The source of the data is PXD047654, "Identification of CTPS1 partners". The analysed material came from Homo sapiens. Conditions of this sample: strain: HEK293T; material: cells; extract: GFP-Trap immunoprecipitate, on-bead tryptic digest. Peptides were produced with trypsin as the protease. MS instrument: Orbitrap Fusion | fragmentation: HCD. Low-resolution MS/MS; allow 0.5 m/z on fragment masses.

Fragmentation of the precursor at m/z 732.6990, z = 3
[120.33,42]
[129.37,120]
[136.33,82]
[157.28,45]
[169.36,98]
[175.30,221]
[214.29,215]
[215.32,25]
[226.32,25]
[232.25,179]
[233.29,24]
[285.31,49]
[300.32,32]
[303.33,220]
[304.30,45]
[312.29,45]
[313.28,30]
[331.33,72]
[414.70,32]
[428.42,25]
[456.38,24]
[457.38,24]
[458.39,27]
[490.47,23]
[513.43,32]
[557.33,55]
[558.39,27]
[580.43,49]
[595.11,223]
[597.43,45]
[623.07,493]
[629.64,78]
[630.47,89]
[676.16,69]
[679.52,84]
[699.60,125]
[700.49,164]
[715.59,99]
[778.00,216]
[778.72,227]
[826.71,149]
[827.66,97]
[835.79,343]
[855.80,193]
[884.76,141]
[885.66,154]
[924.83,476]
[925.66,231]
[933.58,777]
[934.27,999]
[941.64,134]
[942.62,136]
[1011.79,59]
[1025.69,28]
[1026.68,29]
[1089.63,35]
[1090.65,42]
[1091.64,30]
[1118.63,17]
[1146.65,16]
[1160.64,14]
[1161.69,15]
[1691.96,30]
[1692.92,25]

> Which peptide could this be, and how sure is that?
1. SSGVPVDGFYTEEVRQGGRR, probability 99%

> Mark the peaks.
- y13(2+), 778.00
- y14(2+), 835.79
- y16(3+), 623.07
- b3, 232.25
- b8, 699.60
- y14-H2O(2+), 826.71
- b3-H2O, 214.29
- a4, 303.33
- y1 or b2, 175.30
- b18-H2O(2+) or y16-H2O(2+), 924.83
- y16(2+) or b18(2+), 933.58
- Imm-F, 120.33
- Imm-Y, 136.33

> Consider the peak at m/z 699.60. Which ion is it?
The ion b8 accounts for m/z 699.60: the first 8 residues (SSGVPVDG), charge 1+.

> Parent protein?
Cancer-related nucleoside-triphosphatase (NTPCR, Q9BSD7), residues 28 to 47.

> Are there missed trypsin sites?
2 left uncut: after R15 and R19.

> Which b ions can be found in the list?
b3 and b8.